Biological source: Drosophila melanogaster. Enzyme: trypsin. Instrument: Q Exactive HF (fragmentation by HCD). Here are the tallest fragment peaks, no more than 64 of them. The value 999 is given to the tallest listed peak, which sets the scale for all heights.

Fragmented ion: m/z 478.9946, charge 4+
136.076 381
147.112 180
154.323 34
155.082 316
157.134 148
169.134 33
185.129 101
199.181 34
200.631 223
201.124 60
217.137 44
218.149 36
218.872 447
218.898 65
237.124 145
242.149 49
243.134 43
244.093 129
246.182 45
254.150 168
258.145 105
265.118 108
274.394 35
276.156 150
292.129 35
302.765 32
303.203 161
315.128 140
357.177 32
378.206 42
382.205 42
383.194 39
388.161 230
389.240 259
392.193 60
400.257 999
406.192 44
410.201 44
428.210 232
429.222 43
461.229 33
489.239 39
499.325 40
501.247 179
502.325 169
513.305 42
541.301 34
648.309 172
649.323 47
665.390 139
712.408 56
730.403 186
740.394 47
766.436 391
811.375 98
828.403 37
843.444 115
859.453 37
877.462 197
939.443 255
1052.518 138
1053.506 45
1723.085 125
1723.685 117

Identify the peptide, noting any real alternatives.
SYHIFYQIMSGSVPGVK
Estimated confidence: high

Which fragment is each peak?
136.076 (imm. Y), 147.112 (y1), 155.082 (internal-PG), 200.631 (y4^2+), 242.149 (internal-QI), 246.182 (y2), 254.150 (internal-VPG), 292.129 (internal-YQ), 303.203 (y3), 382.205 (y14^4+), 388.161 (b3), 400.257 (y4), 406.192 (b6^2+), 499.325 (y5), 501.247 (b4), 648.309 (b5), 712.408 (y8-H2O), 730.403 (y8), 811.375 (b6), 843.444 (y9-H2O), 939.443 (b7), 1052.518 (b8)